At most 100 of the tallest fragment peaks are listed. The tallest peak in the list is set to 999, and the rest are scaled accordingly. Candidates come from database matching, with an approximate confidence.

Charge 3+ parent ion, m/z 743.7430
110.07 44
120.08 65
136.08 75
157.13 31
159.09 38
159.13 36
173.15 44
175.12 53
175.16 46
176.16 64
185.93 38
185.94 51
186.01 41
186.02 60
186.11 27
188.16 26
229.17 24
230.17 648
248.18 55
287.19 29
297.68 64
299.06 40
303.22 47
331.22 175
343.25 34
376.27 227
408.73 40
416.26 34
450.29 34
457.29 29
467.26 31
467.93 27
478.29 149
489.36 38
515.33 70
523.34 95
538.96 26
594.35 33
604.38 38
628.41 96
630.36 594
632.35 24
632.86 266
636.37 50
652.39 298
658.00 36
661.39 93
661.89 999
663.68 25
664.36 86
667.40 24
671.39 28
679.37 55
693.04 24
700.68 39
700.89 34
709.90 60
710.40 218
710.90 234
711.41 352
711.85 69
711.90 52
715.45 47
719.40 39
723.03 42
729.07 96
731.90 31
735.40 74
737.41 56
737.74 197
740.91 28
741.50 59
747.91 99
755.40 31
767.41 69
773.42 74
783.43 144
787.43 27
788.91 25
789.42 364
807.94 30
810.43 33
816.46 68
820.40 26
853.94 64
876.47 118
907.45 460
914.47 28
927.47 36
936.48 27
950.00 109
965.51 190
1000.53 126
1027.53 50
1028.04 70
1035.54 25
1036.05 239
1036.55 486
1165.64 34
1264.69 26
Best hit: [TMT6plex]-TFWAGDK[TMT6plex]PTDEFK[TMT6plex] (high)
Modified residues: a TMT 6/10/11-plex tag on the N-terminus, a TMT 6/10/11-plex tag on K7 and a TMT 6/10/11-plex tag on K13
Calculated monoisotopic mass: 2228.2086 Da
Error: -0.6 ppm
Bonds covered: 11 of 12
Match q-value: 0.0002
Annotated peaks: Imm-F at 120.08, Imm-W at 159.09, cleaved tag at 230.17, a1 at 303.22, b1 at 331.22, y1 at 376.27, a2 at 450.29, b2 at 478.29, y2 at 523.34, b7++ at 632.86, a3 at 636.37, y3 at 652.39, y7++ at 661.89, b3 at 664.36, int. DK[TMT6plex]PT at 671.39, y8-H2O++ at 710.40, y8-H2O++ isotope at 710.90, y8-H2O++ 2nd isotope at 711.41, y8++ at 719.40, b9++ at 731.90, b4 at 735.40, precursor-H2O+++ at 737.74, y9++ at 747.91, y4 at 767.41, y10++ at 783.43, b10++ at 789.42, b11++ at 853.94, y11++ at 876.47, b6 at 907.45, b12++ at 927.47, y12++ at 950.00, y6 at 965.51

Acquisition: Organism: Oceanidesulfovibrio marinus. Experimental condition: run type: fraction series; strain: CS1; material: cells. The peptides result from digestion with trypsin. Mass spectrometer Q Exactive Plus, fragmentation HCD.